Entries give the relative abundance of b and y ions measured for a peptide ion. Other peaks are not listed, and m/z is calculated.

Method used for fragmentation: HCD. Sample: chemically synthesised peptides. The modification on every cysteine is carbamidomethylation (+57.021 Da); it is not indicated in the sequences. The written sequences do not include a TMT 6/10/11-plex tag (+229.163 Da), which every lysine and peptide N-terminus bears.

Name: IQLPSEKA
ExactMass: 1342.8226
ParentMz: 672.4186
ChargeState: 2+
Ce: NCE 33
masses: [343.2543, 380.7238, 447.3128, 471.3128, 584.3969, 627.8947, 760.4402, 873.5243, 897.5243, 1001.5829]
heights: [53.0, 3.0, 19.0, 60.0, 67.0, 23.0, 100.0, 25.0, 8.0, 31.0]
assignment: ["b1", "y5^2+", "y2", "b2", "b3", "b7^2+", "y5", "y6", "b6", "y7"]

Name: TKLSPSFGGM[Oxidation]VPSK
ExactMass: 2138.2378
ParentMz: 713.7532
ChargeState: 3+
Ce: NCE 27
masses: [280.6839, 376.2757, 401.2836, 444.7996, 463.3078, 536.8420, 560.3605, 610.3762, 626.3339, 638.8869, 659.4290, 667.3976, 740.9153, 790.4495, 888.5919, 920.5073]
heights: [13.8, 6.9, 3.4, 17.2, 6.9, 10.3, 100.0, 13.8, 6.9, 10.3, 10.3, 17.2, 58.6, 58.6, 3.4, 3.4]
assignment: ["y3^2+", "y1", "b3^2+", "b4^2+", "y2", "b6^2+", "y3", "b7^2+", "y10^2+", "b8^2+", "y4", "b9^2+", "b10^2+", "b11^2+", "b4", "y7"]

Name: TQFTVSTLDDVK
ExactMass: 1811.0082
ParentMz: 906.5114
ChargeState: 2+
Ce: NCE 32
masses: [331.2179, 376.2757, 459.2765, 475.3441, 590.3711, 606.3448, 705.3980, 707.3926, 806.4610, 818.4821, 893.4930, 919.5298, 994.5406, 1006.5618, 1105.6302, 1107.6248, 1206.6779, 1222.6517, 1337.6786, 1353.7463, 1436.7471, 1481.8049]
heights: [27.0, 49.0, 35.0, 100.0, 50.0, 27.0, 16.0, 34.0, 31.0, 11.0, 15.0, 12.0, 8.0, 33.0, 13.0, 6.0, 15.0, 21.0, 35.0, 11.0, 8.0, 6.0]
assignment: ["b1", "y1", "b2", "y2", "y3", "b3", "y4", "b4", "b5", "y5", "b6", "y6", "b7", "y7", "y8", "b8", "y9", "b9", "b10", "y10", "b11", "y11"]

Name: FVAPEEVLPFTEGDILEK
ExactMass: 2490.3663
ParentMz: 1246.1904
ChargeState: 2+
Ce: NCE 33
masses: [376.2757, 377.2386, 476.3070, 505.3183, 547.3442, 618.4024, 644.3969, 689.3768, 731.4865, 773.4395, 846.5134, 902.4821, 903.5349, 973.0220, 1001.5505, 1032.5775, 1114.6345, 1133.6251, 1280.6936, 1358.7557, 1377.7463, 1490.8303, 1588.8461, 1589.8988, 1718.9414, 1760.8944, 1945.0367]
heights: [30.0, 42.0, 67.0, 16.0, 100.0, 15.0, 2.0, 2.0, 21.0, 8.0, 2.0, 18.0, 12.0, 2.0, 25.0, 4.0, 35.0, 5.0, 2.0, 2.0, 40.0, 9.0, 1.0, 3.0, 1.0, 1.0, 3.0]
assignment: ["y1", "b1", "b2", "y2", "b3", "y3", "b4", "y10^2+", "y4", "b5", "y5", "b6", "y6", "y15^2+", "b7", "y7", "b8", "y8", "y9", "b10", "y10", "y11", "b12", "y12", "y13", "b14", "y15"]

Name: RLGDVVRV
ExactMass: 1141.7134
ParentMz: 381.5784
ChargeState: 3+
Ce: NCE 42
masses: [118.0863, 193.6393, 274.1874, 278.6920, 336.2055, 373.2558, 385.7397, 435.2740, 472.3242, 587.3511, 644.3726, 671.4038, 757.4567, 770.4722]
heights: [2.0, 13.0, 26.0, 3.0, 100.0, 33.0, 6.0, 2.0, 6.0, 2.0, 2.0, 5.0, 1.0, 1.0]
assignment: ["y1", "b1^2+", "y2", "b3^2+", "b4^2+", "y3", "b5^2+", "b6^2+", "y4", "y5", "y6", "b4", "y7", "b5"]

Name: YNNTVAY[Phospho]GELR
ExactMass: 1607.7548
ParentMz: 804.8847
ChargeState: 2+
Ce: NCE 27
masses: [175.1190, 288.2030, 393.2336, 474.2671, 507.2765, 621.3194, 717.2968, 722.3671, 788.3339, 821.4355, 887.4023, 892.4726, 988.4500, 1135.5022, 1192.5237, 1216.5358, 1321.5663, 1434.6504]
heights: [55.0, 100.0, 33.0, 8.0, 16.0, 13.0, 8.0, 19.0, 24.0, 30.0, 13.0, 19.0, 9.0, 6.0, 4.0, 16.0, 38.0, 14.0]
assignment: ["y1", "y2", "b1", "y4", "b2", "b3", "y5", "b4", "y6", "b5", "y7", "b6", "y8", "b7", "b8", "y10", "b9", "b10"]

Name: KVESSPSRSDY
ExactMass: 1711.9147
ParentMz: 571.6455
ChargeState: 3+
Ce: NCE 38
masses: [182.0812, 294.2177, 297.1081, 343.7519, 362.6667, 408.2732, 451.7892, 495.3052, 587.3476, 587.4281, 724.3260, 811.3581, 898.3901, 1027.4327, 1126.5011]
heights: [34.5, 48.3, 17.2, 24.1, 6.9, 93.1, 34.5, 100.0, 51.7, 6.9, 27.6, 20.7, 41.4, 20.7, 20.7]
assignment: ["y1", "b1^2+", "y2", "b2^2+", "y6^2+", "b3^2+", "b4^2+", "b5^2+", "b7^2+", "b1", "y6", "y7", "y8", "y9", "y10"]

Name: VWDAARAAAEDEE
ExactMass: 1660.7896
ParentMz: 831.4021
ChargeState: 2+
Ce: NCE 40
masses: [148.0604, 277.1030, 329.2386, 392.1300, 464.7637, 500.2823, 515.3179, 535.8008, 571.3194, 630.3448, 635.8407, 693.3542, 701.3820, 734.2839, 757.8755, 772.4191, 890.3850, 928.5202, 961.4221, 1032.4592, 1147.4862, 1333.5656]
heights: [12.0, 3.0, 98.0, 3.0, 25.0, 5.0, 19.0, 8.0, 7.0, 100.0, 23.0, 69.0, 66.0, 2.0, 8.0, 24.0, 3.0, 2.0, 4.0, 62.0, 11.0, 20.0]
assignment: ["y1", "y2", "b1", "y3", "b6^2+", "b7^2+", "b2", "b8^2+", "b9^2+", "b3", "b10^2+", "b11^2+", "b4", "y7", "b12^2+", "b5", "y8", "b6", "y9", "y10", "y11", "y12"]

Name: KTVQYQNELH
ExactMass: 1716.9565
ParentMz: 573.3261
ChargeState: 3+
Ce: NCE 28
masses: [156.0768, 269.1608, 394.2757, 458.3050, 539.8367, 603.8660, 660.8875, 725.4088, 781.9507]
heights: [100.0, 19.4, 5.6, 8.3, 5.6, 11.1, 8.3, 30.6, 13.9]
assignment: ["y1", "y2", "b3^2+", "b4^2+", "b5^2+", "b6^2+", "b7^2+", "b8^2+", "b9^2+"]

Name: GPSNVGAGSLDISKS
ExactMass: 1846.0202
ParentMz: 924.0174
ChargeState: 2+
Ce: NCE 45
masses: [287.1917, 384.2444, 463.3078, 471.2765, 550.3398, 585.3194, 663.4238, 684.3878, 741.4092, 778.4508, 812.4464, 869.4678, 891.5349, 956.4999, 978.5669, 1035.5884, 1069.5840, 1106.6255, 1163.6470, 1184.6108]
heights: [77.0, 8.0, 28.0, 28.0, 35.0, 100.0, 26.0, 19.0, 23.0, 7.0, 9.0, 7.0, 2.0, 6.0, 2.0, 3.0, 2.0, 1.0, 3.0, 13.0]
assignment: ["b1", "b2", "y2", "b3", "y3", "b4", "y4", "b5", "b6", "y5", "b7", "b8", "y6", "b9", "y7", "y8", "b10", "y9", "y10", "b11"]